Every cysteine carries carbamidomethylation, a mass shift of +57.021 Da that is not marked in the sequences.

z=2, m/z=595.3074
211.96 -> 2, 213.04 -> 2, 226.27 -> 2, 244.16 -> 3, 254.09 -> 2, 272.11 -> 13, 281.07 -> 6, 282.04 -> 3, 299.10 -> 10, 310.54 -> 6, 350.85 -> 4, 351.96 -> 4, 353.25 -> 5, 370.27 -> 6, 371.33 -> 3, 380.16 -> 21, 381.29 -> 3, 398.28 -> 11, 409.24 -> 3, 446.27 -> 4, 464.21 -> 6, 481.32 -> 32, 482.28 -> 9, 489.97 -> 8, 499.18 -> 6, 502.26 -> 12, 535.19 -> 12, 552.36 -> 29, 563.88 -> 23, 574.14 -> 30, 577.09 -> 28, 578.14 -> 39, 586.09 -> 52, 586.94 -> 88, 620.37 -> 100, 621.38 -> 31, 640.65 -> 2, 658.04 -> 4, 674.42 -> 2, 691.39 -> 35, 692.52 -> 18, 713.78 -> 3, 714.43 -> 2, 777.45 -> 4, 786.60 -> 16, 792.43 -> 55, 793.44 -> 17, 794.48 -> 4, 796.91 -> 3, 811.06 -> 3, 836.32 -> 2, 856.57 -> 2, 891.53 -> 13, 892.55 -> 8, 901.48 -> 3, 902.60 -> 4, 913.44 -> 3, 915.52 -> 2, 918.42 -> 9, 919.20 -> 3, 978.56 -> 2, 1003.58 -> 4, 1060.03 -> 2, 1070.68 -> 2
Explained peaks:
272.11 → y2
409.24 → y3
620.37 → y6
691.39 → y7
792.43 → y8
891.53 → y9
446.27 → y9 2+
978.56 → y10
489.97 → y10 2+
299.10 → b3
398.28 → b4
499.18 → b5
918.42 → b10
674.42 → y7-NH3
281.07 → b3-H2O
380.16 → b4-H2O
481.32 → b5-H2O
552.36 → b6-H2O
901.48 → b10-NH3
370.27 → a4
586.09 → parent-H2O 2+
621.38 → y6 iso1
692.52 → y7 iso1
793.44 → y8 iso1
892.55 → y9 iso1
Match: [+26.0157]-QGSVTAPGGHPR (85%) / another sequence or form (15%)
Bond coverage: 7 of 11
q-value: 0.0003

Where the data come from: Organism: Homo sapiens. The study asks how the paralogous pseudokinases NRBP1 and NRBP2 regulate LINE1 retrotransposition. Endogenous NRBP1/2 was immunoprecipitated from MCF-7 cells with an antibody recognising both proteins and compared with a normal rabbit IgG control, in three replicates, to define the interactome. CHAPS lysis, anti-NRBP1/2 or IgG immunoprecipitation on Protein G Dynabeads, 4–12% Bis-Tris gel, in-gel trypsin digestion; nanoLC C18 on LTQ Orbitrap XL (TOP5) or Orbitrap Elite (TOP25), data-dependent acquisition. For digestion, trypsin was used. Fragment masses are of low resolution, good to about 0.5 m/z.